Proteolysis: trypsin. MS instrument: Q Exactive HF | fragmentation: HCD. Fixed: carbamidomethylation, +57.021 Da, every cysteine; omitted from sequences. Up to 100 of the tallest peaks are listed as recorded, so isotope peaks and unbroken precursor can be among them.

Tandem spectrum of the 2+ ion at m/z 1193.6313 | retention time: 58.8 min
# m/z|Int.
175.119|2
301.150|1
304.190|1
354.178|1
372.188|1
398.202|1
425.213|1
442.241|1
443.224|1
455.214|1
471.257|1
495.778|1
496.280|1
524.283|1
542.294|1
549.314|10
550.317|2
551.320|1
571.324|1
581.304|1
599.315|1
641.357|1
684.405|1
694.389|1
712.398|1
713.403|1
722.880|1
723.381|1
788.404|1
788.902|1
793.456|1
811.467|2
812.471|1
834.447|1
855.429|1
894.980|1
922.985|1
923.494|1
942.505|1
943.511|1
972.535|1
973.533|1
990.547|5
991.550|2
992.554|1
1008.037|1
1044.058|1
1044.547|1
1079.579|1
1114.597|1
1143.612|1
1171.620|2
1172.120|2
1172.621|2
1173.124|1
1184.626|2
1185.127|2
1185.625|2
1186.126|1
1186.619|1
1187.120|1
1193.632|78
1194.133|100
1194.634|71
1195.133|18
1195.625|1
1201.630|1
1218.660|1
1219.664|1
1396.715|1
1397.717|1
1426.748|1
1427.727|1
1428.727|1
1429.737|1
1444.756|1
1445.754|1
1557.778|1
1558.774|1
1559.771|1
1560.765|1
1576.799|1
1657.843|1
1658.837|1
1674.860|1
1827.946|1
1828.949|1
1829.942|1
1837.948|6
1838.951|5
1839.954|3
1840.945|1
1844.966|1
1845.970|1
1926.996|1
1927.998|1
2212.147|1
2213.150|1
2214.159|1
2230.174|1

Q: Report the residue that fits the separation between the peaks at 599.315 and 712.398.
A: For a gap of 113.083, the match is leucine or isoleucine (L/I), with residue mass 113.084.

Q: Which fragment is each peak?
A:
175.119,y1
549.314,y5
990.547,y9
1218.660,y11
1444.756,y13
722.880,y13++
788.404,y14++
1674.860,y15
1844.966,y17
922.985,y17++
1008.037,y19++
1114.597,y22++
301.150,b4
372.188,b5
443.224,b6
542.294,b7
599.315,b8
712.398,b9
811.467,b10
942.505,b11
1396.715,b15
1837.948,b19
2212.147,b23
1201.630,y11-NH3
1426.748,y13-H2O
1427.727,y13-NH3
1557.778,y14-H2O
1558.774,y14-NH3
1657.843,y15-NH3
1827.946,y17-NH3
1926.996,y18-NH3
354.178,b5-H2O
425.213,b6-H2O
524.283,b7-H2O
581.304,b8-H2O
694.389,b9-H2O
793.456,b10-H2O
684.405,a9
1184.626,precursor-H2O++
1193.632,precursor++
442.241,internal-LDGR
455.214,internal-PELD
550.317,y5 isotope
551.320,y5 2nd isotope
713.403,b9 isotope
723.381,y13++ isotope
788.902,y14++ isotope
812.471,b10 isotope
923.494,y17++ isotope
943.511,b11 isotope
991.550,y9 isotope
992.554,y9 2nd isotope
1185.127,precursor-H2O++ isotope
1185.625,precursor-H2O++ 2nd isotope
1186.126,precursor-H2O++ 3rd isotope
1194.133,precursor++ isotope
1194.634,precursor++ 2nd isotope
1195.133,precursor++ 3rd isotope
1219.664,y11 isotope
1397.717,b15 isotope
1428.727,y13-NH3 isotope
1429.737,y13-NH3 2nd isotope
1445.754,y13 isotope
1559.771,y14-NH3 isotope
1560.765,y14-NH3 2nd isotope
1658.837,y15-NH3 isotope
1828.949,y17-NH3 isotope
1829.942,y17-NH3 2nd isotope
1838.951,b19 isotope
1839.954,b19 2nd isotope
1840.945,b19 3rd isotope
1845.970,y17 isotope
1927.998,y18-NH3 isotope
2213.150,b23 isotope
2214.159,b23 2nd isotope

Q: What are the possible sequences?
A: TGAAAAVGLVMPELDGRLDGFAVR
Assignment confidence: secure